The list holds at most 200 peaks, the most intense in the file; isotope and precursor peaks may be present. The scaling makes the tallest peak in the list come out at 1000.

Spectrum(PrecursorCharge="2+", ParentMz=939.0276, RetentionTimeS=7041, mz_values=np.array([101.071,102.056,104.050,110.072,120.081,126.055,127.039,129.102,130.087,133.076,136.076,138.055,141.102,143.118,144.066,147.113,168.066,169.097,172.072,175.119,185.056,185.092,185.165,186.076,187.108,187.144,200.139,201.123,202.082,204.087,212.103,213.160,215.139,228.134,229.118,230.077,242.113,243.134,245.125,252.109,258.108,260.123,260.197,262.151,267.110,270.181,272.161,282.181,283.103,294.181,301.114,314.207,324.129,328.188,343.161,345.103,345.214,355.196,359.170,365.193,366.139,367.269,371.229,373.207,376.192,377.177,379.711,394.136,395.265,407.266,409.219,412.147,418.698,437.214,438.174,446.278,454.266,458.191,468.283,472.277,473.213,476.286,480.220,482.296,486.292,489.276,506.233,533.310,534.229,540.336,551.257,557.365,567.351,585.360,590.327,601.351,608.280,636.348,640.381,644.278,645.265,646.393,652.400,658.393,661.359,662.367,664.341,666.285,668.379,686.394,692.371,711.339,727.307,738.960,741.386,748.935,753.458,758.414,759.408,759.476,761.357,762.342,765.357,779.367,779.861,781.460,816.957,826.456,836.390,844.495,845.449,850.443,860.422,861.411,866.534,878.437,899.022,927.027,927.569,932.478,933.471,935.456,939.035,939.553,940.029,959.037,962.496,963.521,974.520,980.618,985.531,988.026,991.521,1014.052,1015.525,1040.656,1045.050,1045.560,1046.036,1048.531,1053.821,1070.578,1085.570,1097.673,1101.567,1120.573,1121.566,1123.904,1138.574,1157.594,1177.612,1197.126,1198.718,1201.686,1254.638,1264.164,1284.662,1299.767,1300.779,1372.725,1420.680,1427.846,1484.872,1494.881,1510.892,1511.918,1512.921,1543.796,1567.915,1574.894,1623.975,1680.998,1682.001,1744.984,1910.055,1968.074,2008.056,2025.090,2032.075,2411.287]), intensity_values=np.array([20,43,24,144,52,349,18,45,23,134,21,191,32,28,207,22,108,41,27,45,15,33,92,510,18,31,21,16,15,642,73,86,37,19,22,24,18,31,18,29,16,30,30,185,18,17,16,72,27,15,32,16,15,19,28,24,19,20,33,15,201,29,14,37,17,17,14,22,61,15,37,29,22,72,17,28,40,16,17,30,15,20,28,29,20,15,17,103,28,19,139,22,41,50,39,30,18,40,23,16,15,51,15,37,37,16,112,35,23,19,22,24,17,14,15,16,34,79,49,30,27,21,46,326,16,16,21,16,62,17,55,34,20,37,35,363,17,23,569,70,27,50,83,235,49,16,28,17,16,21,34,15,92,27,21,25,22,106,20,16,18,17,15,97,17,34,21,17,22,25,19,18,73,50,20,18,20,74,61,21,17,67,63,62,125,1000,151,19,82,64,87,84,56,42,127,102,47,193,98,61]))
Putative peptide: VLTTGLPALISWIK with O-linked sugar of composition HexNAc1Hex1 (+365.132 Da); the site is not settled (high)
Measured neutral mass: 1876.041 Da
Peak assignments: 129.102 -> y1-H2O | 138.055 -> HexNAc fragment | 141.102 -> internal-PA-CO | 144.066 -> HexNAc fragment | 168.066 -> HexNAc-2H2O | 169.097 -> internal-PA | 185.165 -> a2 | 186.076 -> HexNAc-H2O | 187.144 -> internal-LT-CO | 201.123 -> internal-IS | 204.087 -> HexNAc | 213.160 -> b2 | 215.139 -> internal-LT | 242.113 -> internal-TTG-H2O | 260.123 -> internal-TTG | 260.197 -> y2 | 272.161 -> internal-TGL | 282.181 -> internal-LPA | 314.207 -> internal-LIS | 366.139 -> HexHexNAc | 373.207 -> internal-LTTG | 395.265 -> internal-LPAL | 446.278 -> y3 | 454.266 -> b5-H2O | 472.277 -> b5 | 482.296 -> internal-PALIS | 533.310 -> y4 | 557.365 -> a6 | 567.351 -> b6-H2O | 585.360 -> b6 | 646.393 -> y5 | 668.379 -> internal-PALISW | 753.458 -> b8 | 759.476 -> y6 | 866.534 -> b9 | 927.569 -> y8 | 939.035 -> p 2+ | 1097.673 -> y10 | 1198.718 -> y11 | 1299.767 -> y12 | 1300.779 -> y12 13C | 1511.918 -> Y0 | 1512.921 -> Y0 13C

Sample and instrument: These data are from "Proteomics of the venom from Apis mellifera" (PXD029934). Material from Apis mellifera was analysed. Experimental condition: material: crude venom. Protease: trypsin. Tandem mass spectra were obtained on Q Exactive HF-X.